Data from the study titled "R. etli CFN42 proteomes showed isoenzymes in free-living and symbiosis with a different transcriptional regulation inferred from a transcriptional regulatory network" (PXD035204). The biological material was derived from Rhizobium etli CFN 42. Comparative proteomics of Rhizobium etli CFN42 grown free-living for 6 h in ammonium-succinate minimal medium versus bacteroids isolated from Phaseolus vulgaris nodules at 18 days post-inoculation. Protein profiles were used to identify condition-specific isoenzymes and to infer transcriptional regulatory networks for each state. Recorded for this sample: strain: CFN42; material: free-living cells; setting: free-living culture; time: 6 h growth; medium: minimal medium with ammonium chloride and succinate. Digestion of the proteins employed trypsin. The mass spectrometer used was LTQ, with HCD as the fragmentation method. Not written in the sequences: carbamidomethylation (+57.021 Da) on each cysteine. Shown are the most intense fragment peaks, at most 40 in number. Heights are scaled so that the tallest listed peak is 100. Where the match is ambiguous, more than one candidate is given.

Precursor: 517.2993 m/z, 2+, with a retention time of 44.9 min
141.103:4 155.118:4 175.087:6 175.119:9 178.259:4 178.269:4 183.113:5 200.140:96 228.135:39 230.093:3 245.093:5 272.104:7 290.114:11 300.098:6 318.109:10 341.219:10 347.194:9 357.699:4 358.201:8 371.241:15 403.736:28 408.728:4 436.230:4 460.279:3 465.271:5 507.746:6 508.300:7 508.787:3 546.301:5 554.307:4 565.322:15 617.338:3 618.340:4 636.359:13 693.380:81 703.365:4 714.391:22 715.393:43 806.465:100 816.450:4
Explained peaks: 175.119 y(1) +R, 371.241 y(3) +PV, 508.300 y(4) +H, 565.322 y(5) +G, 636.359 y(6) +A, 693.380 y(7) +G, 347.194 y(7)++, 806.465 y(8) +L, 403.736 y(8)++, 460.279 y(9)++ +I, 228.135 b(2) +NI, 341.219 b(3) +L, 200.140 a(2), 508.787 prec-NH3++
Assignment: NILGAGHPVR (prob. 0.99)
Chemical formula: C45H76N16O12; Calculated mass: 1032.5829 Da; Mass error: +1.1 ppm; From protein: Deoxyribose-phosphate aldolase (deoC, Q2KDR9); Position in protein: 60-69; Residues whose order the peaks leave open: P8-V9